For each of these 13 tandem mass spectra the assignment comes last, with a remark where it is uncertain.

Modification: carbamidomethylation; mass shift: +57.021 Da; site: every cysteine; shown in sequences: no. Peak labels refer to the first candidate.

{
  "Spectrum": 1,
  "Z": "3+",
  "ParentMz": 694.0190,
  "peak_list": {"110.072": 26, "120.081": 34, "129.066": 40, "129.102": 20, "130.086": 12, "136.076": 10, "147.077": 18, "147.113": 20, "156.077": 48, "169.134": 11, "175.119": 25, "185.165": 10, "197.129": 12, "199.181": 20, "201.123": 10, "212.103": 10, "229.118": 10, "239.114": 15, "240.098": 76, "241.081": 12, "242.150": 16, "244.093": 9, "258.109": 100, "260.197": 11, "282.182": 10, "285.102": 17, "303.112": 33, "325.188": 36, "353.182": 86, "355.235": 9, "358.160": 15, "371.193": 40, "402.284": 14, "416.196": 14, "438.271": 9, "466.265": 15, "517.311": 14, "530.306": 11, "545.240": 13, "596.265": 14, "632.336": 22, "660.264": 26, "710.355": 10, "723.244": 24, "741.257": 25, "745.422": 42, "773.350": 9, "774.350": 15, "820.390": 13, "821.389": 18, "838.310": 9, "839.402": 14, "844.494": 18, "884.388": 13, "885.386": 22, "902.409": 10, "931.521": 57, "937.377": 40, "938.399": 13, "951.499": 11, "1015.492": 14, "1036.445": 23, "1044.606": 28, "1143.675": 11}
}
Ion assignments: 175.119 (y1 +R), 402.284 (y3 +VK), 517.311 (y4 +D), 632.336 (y5 +D), 745.422 (y6 +I), 844.494 (y7 +V), 931.521 (y8 +S), 466.265 (y8 2+), 1044.606 (y9 +L), 1143.675 (y10 +V), 741.257 (b6), 838.310 (b7 +P), 937.377 (b8 +V), 1036.445 (b9 +V), 723.244 (b6-H2O), 839.402 (b8-H3PO4)
Peptide: RS[Phospho]SQDSPVVLSVIDDVKR
Posterior probability: 30%
Alternatives: RSS[Phospho]QDSPVVLSVIDDVKR - 25%; RSSQDS[Phospho]PVVLSVIDDVKR - 15%; RSSQDS[Phospho]PVVLSVLDDVKR - 15%

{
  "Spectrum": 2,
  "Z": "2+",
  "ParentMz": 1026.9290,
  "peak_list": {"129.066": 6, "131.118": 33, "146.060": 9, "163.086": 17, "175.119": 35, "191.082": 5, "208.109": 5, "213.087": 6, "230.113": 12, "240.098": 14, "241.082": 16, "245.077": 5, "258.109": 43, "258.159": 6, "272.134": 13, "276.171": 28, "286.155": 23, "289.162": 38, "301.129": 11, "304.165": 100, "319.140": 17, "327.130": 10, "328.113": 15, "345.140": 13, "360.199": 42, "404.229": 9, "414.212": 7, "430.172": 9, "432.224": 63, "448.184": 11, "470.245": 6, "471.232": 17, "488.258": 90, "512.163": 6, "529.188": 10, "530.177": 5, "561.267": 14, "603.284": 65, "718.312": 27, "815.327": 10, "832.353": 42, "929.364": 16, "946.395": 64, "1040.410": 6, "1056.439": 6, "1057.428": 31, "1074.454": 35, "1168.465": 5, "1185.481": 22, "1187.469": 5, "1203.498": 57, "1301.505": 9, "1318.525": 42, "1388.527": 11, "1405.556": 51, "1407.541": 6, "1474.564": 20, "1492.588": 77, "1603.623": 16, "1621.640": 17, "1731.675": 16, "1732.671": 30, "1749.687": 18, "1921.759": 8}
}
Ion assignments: 175.119 (y1 +R), 289.162 (y2 +N), 360.199 (y3 +A), 488.258 (y4 +Q), 603.284 (y5 +D), 718.312 (y6 +D), 832.353 (y7 +N), 946.395 (y8 +N), 1074.454 (y9 +Q), 1203.498 (y10 +E), 1318.525 (y11 +D), 1405.556 (y12 +S), 1492.588 (y13 +S), 1621.640 (y14 +E), 1749.687 (y15 +Q), 304.165 (b2 +LW[Trp->Kynurenin]), 432.224 (b3 +Q), 561.267 (b4 +E), 272.134 (y2-NH3), 470.245 (y4-H2O), 471.232 (y4-NH3), 815.327 (y7-NH3), 929.364 (y8-NH3), 1056.439 (y9-H2O), 1057.428 (y9-NH3), 1185.481 (y10-H2O), 1301.505 (y11-NH3), 1388.527 (y12-NH3), 1603.623 (y14-H2O), 1731.675 (y15-H2O), 1732.671 (y15-NH3), 1921.759 (y16-H2O), 286.155 (b2-H2O), 414.212 (b3-H2O), 276.171 (a2), 404.229 (a3), 230.113 (int. QE-CO), 240.098 (int. QE-H2O), 245.077 (int. DE), 258.109 (int. QE), 319.140 (int. W[Trp->Kynurenin]Q), 327.130 (int. QES-H2O), 345.140 (int. QES), 430.172 (int. W[Trp->Kynurenin]QE-H2O), 448.184 (int. W[Trp->Kynurenin]QE)
Peptide: LW[Trp->Kynurenin]QESSDEQNNDDQANR
Posterior probability: 90%
PTMs: oxidation to kynurenine on W2; Calculated monoisotopic mass: 2051.8417 Da; Backbone bonds with an ion: 15 of 16; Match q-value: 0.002; Protein match: Serrate RNA effector molecule homolog (SFRICE_004548, A0A2H1WWD3)

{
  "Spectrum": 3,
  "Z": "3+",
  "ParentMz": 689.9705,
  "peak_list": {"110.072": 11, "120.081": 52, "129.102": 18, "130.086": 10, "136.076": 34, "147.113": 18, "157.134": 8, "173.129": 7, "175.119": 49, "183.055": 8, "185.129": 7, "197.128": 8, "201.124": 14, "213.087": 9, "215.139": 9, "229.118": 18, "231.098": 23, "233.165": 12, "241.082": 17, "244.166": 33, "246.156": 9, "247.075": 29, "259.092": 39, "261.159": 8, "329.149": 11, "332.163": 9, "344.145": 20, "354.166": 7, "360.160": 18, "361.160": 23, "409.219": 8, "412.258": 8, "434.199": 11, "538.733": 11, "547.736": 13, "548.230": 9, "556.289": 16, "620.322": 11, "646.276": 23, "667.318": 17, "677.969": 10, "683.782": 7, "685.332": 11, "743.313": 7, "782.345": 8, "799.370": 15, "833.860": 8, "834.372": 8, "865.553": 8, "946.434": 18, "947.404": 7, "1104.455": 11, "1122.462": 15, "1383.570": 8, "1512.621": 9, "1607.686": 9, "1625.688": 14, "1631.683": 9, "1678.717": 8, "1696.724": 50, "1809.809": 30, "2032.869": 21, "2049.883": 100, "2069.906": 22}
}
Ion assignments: 175.119 (y1 +R), 246.156 (y2 +A), 409.219 (y3 +Y), 556.289 (y4 +F), 685.332 (y5 +E), 799.370 (y6 +N), 946.434 (y7 +F), 1625.688 (y14), 1696.724 (y15 +A), 1809.809 (y16 +I), 259.092 (b2 +EE), 1122.462 (b11), 1383.570 (b13 +FN), 1512.621 (b14 +E), 667.318 (y5-H2O), 782.345 (y6-NH3), 1607.686 (y14-H2O), 1678.717 (y15-H2O), 241.082 (b2-H2O), 354.166 (b3-H2O), 1104.455 (b11-H2O), 231.098 (a2), 157.134 (int. IA-CO), 173.129 (int. LS-CO), 185.129 (int. IA), 201.124 (int. LS), 120.081 (immonium F), 136.076 (immonium Y)
Peptide: EEIAALSGPSEFNEFYAR, carrying a calcium ion in place of two protons (+37.947 Da) at an undetermined site
Posterior probability: 90%

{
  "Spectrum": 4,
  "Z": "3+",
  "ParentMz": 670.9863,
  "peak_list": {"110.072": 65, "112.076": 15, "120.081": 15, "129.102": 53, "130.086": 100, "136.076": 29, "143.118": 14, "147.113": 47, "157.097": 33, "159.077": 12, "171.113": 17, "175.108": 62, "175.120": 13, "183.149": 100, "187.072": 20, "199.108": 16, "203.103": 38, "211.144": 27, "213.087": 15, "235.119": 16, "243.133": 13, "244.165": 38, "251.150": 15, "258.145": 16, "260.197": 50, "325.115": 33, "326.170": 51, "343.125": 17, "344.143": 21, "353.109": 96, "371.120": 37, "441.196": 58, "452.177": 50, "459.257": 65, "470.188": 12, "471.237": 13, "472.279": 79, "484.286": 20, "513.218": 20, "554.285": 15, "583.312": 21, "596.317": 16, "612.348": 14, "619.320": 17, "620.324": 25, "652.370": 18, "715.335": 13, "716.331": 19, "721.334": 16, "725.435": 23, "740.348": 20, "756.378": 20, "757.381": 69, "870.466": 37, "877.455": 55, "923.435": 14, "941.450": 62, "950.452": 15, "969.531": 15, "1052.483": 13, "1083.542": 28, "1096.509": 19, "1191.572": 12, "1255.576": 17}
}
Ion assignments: 147.113 (y1 +K), 459.257 (y4 +PSQ), 596.317 (y5 +H), 941.450 (y8 +PTM[Oxidation]), 1255.576 (y11 +GEQ), 203.103 (b2 +TT), 756.378 (b7), 129.102 (y1-H2O), 130.086 (y1-NH3), 258.145 (y2-NH3), 877.455 (y8-CH4SO), 923.435 (y8-H2O), 1191.572 (y11-CH4SO), 1052.483 (b10-H2O), 175.108 (a2), 326.170 (int. PID), 344.143 (int. IDD), 441.196 (int. PIDD), 554.285 (int. PIDDL), 110.072 (immonium H)
Peptide: TTPIDDLGEQPTM[Oxidation]HPSQK
Posterior probability: 85%
Alternatives: something unlisted - 15%
PTMs: oxidation on M13; Calculated monoisotopic mass: 2009.9364 Da; Backbone bonds with an ion: 6 of 17; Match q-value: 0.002; Protein match: Succinate dehydrogenase assembly factor 4, mitochondrial (LOC118273202, A0A9R0DA82)

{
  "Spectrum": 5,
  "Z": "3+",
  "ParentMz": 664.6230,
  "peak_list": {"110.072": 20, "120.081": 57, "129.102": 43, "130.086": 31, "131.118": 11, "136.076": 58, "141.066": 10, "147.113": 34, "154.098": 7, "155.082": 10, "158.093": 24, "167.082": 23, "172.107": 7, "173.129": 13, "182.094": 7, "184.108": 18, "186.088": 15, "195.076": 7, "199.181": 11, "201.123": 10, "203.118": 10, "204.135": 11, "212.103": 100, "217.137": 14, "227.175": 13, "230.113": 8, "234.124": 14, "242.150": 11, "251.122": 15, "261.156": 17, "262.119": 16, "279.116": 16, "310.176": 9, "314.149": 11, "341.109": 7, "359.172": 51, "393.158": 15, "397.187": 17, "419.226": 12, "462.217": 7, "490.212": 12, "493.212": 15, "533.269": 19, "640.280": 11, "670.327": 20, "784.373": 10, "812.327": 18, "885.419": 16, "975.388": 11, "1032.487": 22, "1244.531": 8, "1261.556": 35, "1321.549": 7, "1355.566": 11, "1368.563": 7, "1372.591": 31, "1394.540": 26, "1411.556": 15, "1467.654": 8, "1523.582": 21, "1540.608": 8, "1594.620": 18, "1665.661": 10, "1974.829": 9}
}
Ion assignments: 147.113 (y1 +K), 310.176 (y2 +Y), 1411.556 (b12), 1540.608 (b13 +E), 129.102 (y1-H2O), 130.086 (y1-NH3), 182.094 (b2-H2O), 1394.540 (b12-NH3), 1523.582 (b13-NH3), 1594.620 (b14-NH3), 1665.661 (b15-NH3), 172.107 (a2), 136.076 (immonium Y)
Peptide: QAVLCVLAENCDEAAYK and a calcium ion in place of two protons (+37.947 Da), position not fixed by the fragments
Posterior probability: 35%
Alternatives: something unlisted - 65%

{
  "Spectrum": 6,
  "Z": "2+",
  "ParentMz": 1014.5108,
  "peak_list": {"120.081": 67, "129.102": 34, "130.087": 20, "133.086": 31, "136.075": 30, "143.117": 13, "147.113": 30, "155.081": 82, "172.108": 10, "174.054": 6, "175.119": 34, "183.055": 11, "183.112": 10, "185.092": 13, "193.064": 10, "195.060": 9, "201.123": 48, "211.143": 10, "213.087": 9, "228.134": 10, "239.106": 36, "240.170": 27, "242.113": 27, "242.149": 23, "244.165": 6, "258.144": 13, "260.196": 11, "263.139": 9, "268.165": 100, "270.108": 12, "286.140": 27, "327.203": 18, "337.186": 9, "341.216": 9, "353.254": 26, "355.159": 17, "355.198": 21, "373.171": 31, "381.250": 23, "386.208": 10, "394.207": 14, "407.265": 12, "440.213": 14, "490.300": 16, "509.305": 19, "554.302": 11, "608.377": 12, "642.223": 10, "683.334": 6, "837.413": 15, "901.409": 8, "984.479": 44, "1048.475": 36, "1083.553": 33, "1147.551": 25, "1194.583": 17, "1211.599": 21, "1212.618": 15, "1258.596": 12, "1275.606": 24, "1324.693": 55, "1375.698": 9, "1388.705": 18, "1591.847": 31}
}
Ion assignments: 147.113 (y1 +K), 260.196 (y2 +L), 407.265 (y3 +F), 554.302 (y4 +M[Oxidation]), 683.334 (y5 +E), 901.409 (y6 +W[Dioxidation]), 1048.475 (y7 +F), 1147.551 (y8 +V), 1275.606 (y9 +Q), 1388.705 (y10 +I), 286.140 (b3 +GDI), 373.171 (b4 +S), 129.102 (y1-H2O), 130.087 (y1-NH3), 490.300 (y4-CH4SO), 837.413 (y6-CH4SO), 984.479 (y7-CH4SO), 1083.553 (y8-CH4SO), 1258.596 (y9-NH3), 1324.693 (y10-CH4SO), 1591.847 (y13-CH4SO), 355.159 (b4-H2O), 258.144 (a3), 242.113 (int. SPG), 268.165 (int. PGI), 341.216 (int. IQV), 355.198 (int. ISPG), 381.250 (int. PGII), 509.305 (int. PGIIQ), 608.377 (int. PGIIQV), 642.223 (int. FW[Dioxidation]EM[Oxidation]), 120.081 (immonium F)
Peptide: GDISPGIIQVFW[Dioxidation]EM[Oxidation]FLK
Posterior probability: 90%
PTMs: dioxidation on W12 and oxidation on M14; Calculated monoisotopic mass: 2027.0074 Da; Backbone bonds with an ion: 12 of 16; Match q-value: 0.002

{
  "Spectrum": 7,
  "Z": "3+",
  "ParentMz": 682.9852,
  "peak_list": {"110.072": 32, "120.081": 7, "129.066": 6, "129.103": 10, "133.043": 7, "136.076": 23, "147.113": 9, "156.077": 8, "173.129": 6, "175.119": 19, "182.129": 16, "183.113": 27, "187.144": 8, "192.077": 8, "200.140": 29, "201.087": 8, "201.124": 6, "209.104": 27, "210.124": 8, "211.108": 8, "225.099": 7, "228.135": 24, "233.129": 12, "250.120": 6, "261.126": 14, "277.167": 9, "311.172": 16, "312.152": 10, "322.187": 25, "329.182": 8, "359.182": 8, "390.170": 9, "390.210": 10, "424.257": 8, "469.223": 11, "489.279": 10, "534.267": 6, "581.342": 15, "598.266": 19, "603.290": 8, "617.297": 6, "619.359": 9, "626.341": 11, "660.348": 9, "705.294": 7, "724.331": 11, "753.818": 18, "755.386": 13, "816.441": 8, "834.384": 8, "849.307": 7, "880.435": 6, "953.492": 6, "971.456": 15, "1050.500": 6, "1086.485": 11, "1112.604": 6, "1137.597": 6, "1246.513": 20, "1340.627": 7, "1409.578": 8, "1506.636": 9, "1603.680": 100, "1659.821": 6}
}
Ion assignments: 175.119 (y1 +R), 617.297 (y5), 534.267 (y9 2+), 1340.627 (y12 +SEG), 228.135 (b2 +LN), 359.182 (b3 +M), 705.294 (b6 +CSV), 1050.500 (y9-NH3), 210.124 (b2-H2O), 211.108 (b2-NH3), 200.140 (a2), 110.072 (immonium H), 133.043 (immonium C(cam))
Peptide: LNMCSVSEGAHLEGQQER selected as M+2
Posterior probability: 55%
Alternatives: something unlisted - 45%

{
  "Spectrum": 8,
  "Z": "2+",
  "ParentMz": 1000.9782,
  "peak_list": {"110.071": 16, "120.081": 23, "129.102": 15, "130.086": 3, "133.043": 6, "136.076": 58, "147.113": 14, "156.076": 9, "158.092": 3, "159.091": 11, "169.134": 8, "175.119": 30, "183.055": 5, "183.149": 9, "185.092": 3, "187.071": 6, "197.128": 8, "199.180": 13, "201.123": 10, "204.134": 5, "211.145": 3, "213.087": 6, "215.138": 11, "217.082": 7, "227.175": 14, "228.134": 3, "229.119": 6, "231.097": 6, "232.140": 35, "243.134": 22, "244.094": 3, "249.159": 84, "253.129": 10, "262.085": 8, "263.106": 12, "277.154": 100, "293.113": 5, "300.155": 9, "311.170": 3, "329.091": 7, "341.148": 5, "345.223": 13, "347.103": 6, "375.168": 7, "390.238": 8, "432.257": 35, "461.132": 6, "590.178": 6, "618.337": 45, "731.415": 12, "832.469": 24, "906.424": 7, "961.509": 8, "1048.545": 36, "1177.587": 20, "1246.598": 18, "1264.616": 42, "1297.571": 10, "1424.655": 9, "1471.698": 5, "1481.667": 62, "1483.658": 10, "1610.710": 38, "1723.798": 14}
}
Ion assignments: 175.119 (y1 +R), 232.140 (y2 +G), 345.223 (y3 +I), 432.257 (y4 +S), 618.337 (y5 +W), 731.415 (y6 +I), 832.469 (y7 +T), 961.509 (y8 +E), 1048.545 (y9 +S), 1177.587 (y10 +E), 1264.616 (y11 +S), 1424.655 (y12 +C), 1481.667 (y13 +G), 1610.710 (y14 +E), 1723.798 (y15 +L), 277.154 (b2 +YL), 390.238 (b3 +L), 158.092 (y1-NH3), 1246.598 (y11-H2O), 249.159 (a2), 187.071 (int. EG), 197.128 (int. TI-H2O), 199.180 (int. LL-CO), 201.123 (int. SI), 213.087 (int. ET-H2O), 215.138 (int. TI), 217.082 (int. SE), 227.175 (int. LL), 231.097 (int. ET), 243.134 (int. LE), 300.155 (int. LEG), 329.091 (int. EGC-H2O), 347.103 (int. EGC), 133.043 (immonium C(cam)), 136.076 (immonium Y), 159.091 (immonium W)
Peptide: YLLEGCSESETIWSIGR selected as M+1
Posterior probability: 99%
PTMs: only the fixed ones; Calculated monoisotopic mass: 1998.9357 Da; Backbone bonds with an ion: 15 of 16; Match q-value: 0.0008

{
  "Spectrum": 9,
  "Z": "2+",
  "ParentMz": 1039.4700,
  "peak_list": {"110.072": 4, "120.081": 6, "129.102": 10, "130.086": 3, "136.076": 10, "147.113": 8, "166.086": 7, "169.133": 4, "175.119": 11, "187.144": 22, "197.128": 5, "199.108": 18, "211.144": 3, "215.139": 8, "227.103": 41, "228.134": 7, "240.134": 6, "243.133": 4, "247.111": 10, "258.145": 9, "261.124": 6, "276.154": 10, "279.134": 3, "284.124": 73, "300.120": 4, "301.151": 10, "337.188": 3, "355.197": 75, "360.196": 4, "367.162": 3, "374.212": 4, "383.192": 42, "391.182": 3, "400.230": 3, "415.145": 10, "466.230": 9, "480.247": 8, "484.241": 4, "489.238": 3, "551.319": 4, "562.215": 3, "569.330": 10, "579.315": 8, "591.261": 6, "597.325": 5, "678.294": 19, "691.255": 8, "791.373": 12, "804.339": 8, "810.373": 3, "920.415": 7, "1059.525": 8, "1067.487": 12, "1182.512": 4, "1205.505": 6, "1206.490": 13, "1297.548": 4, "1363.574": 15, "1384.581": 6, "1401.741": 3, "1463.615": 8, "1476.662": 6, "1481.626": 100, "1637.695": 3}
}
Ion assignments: 147.113 (y1 +K), 276.154 (y2 +E), 391.182 (y3 +D), 591.261 (y5 +AE), 678.294 (y6 +S), 791.373 (y7 +L), 920.415 (y8 +E), 1067.487 (y9 +F), 1182.512 (y10 +D), 1297.548 (y11 +D), 1384.581 (y12 +S), 1481.626 (y13 +P), 215.139 (b2 +TL), 597.325 (b6), 129.102 (y1-H2O), 130.086 (y1-NH3), 258.145 (y2-H2O), 1463.615 (y13-H2O), 197.128 (b2-H2O), 480.247 (b5-H2O), 579.315 (b6-H2O), 187.144 (a2), 569.330 (a6), 284.124 (int. PEG), 300.120 (int. PSD), 383.192 (int. PEGV), 415.145 (int. PSDD), 562.215 (int. PSDDF), 691.255 (int. PSDDFE), 120.081 (immonium F)
Peptide: TLPEGVPSDDFELSAEDEK
Posterior probability: 90%
PTMs: none; Calculated monoisotopic mass: 2076.9375 Da; Backbone bonds with an ion: 13 of 18; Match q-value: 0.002

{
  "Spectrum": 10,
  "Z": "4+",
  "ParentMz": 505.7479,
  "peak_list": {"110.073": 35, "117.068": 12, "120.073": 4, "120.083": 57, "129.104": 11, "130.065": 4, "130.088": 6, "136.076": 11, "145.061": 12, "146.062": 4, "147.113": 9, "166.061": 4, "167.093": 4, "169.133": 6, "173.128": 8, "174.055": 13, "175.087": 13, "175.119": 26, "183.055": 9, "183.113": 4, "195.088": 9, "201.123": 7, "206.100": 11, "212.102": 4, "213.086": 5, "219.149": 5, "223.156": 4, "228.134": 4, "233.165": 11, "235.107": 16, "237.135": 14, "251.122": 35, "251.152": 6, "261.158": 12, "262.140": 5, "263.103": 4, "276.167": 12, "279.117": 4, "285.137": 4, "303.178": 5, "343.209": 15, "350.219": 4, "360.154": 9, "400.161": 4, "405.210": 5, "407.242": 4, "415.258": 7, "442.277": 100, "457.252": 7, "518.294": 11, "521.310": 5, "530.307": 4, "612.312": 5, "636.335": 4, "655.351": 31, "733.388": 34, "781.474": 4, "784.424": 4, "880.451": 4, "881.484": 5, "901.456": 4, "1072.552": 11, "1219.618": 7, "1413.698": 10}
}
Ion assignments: 175.119 (y1 +R), 276.167 (y2 +T), 405.210 (y3 +E), 518.294 (y4 +I), 655.351 (y5 +H), 1072.552 (y9), 1219.618 (y10 +F), 1413.698 (y12 +GH), 145.061 (b2 +SG), 117.068 (a2), 350.219 (int. VHI), 110.073 (immonium H), 120.083 (immonium F)
Peptide: SGN[Deamidated]FSIGHFGNFVHIETR
Posterior probability: 90%
PTMs: deamidation on N3; Calculated monoisotopic mass: 2018.9599 Da; Backbone bonds with an ion: 9 of 17

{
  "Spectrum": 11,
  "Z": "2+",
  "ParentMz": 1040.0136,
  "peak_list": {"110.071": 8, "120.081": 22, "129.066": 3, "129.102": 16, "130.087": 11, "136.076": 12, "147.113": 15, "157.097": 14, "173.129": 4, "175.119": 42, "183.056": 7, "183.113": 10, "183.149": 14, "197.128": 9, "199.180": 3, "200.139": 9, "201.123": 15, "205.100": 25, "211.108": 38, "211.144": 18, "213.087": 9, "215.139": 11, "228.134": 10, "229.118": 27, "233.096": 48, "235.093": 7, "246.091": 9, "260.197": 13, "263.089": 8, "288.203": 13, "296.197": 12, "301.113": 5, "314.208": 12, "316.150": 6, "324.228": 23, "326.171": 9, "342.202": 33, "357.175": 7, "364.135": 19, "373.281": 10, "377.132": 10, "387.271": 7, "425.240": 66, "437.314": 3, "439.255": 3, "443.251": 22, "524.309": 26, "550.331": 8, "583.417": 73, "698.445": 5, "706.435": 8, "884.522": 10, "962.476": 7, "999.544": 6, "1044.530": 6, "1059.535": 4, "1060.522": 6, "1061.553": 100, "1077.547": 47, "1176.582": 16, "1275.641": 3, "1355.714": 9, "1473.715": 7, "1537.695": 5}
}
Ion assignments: 147.113 (y1 +K), 260.197 (y2 +L), 373.281 (y3 +L), 583.417 (y5 +PL), 698.445 (y6 +D), 884.522 (y7 +W), 999.544 (y8 +D), 1355.714 (y11 +ENL), 233.096 (b2 +TM), 364.135 (b3 +M), 129.102 (y1-H2O), 130.087 (y1-NH3), 205.100 (a2), 324.228 (int. PLL), 326.171 (int. DPL), 357.175 (int. NIE), 377.132 (int. MMN), 437.314 (int. PLLL), 439.255 (int. DPLL)
Peptide: TMMMNIENLDWDPLLLK selected as M+2
Posterior probability: 98%
PTMs: none; Calculated monoisotopic mass: 2076.0094 Da; Backbone bonds with an ion: 10 of 16; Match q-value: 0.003

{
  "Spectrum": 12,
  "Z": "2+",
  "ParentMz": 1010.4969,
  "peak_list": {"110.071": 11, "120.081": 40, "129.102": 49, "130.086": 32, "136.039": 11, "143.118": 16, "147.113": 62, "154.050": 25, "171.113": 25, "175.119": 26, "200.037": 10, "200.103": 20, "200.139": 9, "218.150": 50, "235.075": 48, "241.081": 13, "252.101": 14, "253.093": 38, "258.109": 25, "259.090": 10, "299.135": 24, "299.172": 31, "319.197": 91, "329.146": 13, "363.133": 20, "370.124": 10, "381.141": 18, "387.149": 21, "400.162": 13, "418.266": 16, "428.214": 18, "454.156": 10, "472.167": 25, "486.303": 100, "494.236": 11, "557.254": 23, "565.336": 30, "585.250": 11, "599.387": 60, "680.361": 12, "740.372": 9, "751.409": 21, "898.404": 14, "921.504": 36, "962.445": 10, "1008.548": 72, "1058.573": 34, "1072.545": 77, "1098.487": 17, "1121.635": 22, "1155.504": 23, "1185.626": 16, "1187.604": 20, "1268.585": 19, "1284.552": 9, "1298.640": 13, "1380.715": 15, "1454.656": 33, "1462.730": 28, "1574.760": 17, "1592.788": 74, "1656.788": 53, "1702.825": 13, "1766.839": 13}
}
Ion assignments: 147.113 (y1 +K), 218.150 (y2 +A), 319.197 (y3 +T), 418.266 (y4 +V), 565.336 (y5 +F), 680.361 (y6 +D), 921.504 (y9 +GIA), 1187.604 (y11 +EH), 1462.730 (y13 +FQ), 171.113 (b2 +VA), 299.172 (b3 +Q), 428.214 (b4 +E), 557.254 (b5 +E), 1098.487 (b9), 1155.504 (b10 +G), 1268.585 (b11 +I), 1454.656 (b13 +AD), 129.102 (y1-H2O), 130.086 (y1-NH3), 200.139 (y2-H2O), 1298.640 (y12-NH3), 1574.760 (y14-NH3), 143.118 (a2), 200.103 (int. AQ), 241.081 (int. EE-H2O), 258.109 (int. QE), 259.090 (int. EE), 329.146 (int. AQE), 387.149 (int. QEE), 110.071 (immonium H), 120.081 (immonium F)
Peptide: VAQEEFQEHGIADFVTAK selected as M+1
Posterior probability: 99%
PTMs: none; Calculated monoisotopic mass: 2017.9745 Da; Backbone bonds with an ion: 14 of 17; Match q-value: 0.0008

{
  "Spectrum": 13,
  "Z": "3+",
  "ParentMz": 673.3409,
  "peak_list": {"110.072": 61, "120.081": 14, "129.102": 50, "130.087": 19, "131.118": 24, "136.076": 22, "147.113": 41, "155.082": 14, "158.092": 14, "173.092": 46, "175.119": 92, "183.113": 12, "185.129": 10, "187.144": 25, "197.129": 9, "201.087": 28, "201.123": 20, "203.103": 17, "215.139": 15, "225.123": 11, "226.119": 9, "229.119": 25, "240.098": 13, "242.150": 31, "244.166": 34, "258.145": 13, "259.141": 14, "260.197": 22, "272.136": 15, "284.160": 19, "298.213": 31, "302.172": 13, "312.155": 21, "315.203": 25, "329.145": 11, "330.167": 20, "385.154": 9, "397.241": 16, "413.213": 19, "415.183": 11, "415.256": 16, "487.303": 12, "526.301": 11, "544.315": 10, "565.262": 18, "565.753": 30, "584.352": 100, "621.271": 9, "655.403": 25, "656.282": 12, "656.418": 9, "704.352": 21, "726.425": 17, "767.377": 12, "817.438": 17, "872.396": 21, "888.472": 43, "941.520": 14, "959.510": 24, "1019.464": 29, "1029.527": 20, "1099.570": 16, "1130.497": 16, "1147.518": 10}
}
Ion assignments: 175.119 (y1 +R), 544.315 (y4 +QLQ), 704.352 (y5 +C), 817.438 (y6 +L), 888.472 (y7 +A), 959.510 (y8 +A), 767.377 (y13 2+), 242.150 (b2 +LQ), 158.092 (y1-NH3), 225.123 (b2-NH3), 110.072 (immonium H)
Peptide: LQLQ[Deamidated]HGENHAALCQLQR selected as M+1
Posterior probability: 70%
Alternatives: LQLQHGEN[Deamidated]HAALCQLQR selected as M+1 - 20%

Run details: Species in the dataset: Spodoptera frugiperda and Trichoplusia ni. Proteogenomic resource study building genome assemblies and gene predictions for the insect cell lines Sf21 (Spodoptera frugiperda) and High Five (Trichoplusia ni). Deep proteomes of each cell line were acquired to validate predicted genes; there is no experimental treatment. Digestion of the proteins employed trypsin. Multiply charged fragments may be listed at their singly charged m/z, since the data were charge-deconvoluted.